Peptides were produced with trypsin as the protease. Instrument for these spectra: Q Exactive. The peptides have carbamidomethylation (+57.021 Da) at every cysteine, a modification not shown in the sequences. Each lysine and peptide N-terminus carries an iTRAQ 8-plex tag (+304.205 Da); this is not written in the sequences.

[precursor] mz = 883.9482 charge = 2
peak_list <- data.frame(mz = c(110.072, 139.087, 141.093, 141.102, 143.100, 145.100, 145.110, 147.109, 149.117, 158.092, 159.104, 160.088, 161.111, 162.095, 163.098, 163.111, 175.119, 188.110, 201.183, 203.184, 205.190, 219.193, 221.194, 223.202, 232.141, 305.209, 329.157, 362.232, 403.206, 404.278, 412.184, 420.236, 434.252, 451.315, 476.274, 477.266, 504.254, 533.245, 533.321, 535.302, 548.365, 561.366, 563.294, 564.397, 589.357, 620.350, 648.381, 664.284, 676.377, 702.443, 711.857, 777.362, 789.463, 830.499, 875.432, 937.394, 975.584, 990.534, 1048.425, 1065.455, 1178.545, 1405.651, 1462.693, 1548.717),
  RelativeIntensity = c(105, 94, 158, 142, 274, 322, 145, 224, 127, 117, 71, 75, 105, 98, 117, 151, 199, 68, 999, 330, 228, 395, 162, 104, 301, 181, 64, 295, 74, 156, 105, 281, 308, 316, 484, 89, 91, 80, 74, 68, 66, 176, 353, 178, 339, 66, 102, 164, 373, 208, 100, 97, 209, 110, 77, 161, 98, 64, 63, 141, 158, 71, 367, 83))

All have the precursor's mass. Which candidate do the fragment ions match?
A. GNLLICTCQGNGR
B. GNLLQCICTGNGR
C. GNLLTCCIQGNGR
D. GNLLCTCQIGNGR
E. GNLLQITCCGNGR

Choice B, GNLLQCICTGNGR. Matched b and y ions per candidate: 10 for A, 16 for B, 10 for C, 10 for D and 12 for E.

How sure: secure
Assignments: y1-NH3 (158.092), y1 (175.119), y2 (232.141), whole tag (305.209), y3-NH3 (329.157), b1 (362.232), y4 (403.206), b2 (476.274), y5 (504.254), a3 (561.366), b3 (589.357), y6 (664.284), b4 (702.443), y7 (777.362), b5 (830.499), p-NH3²⁺ (875.432), y8 (937.394), b6 (990.534), y9-NH3 (1048.425), y9 (1065.455), y10 (1178.545), y12 (1405.651)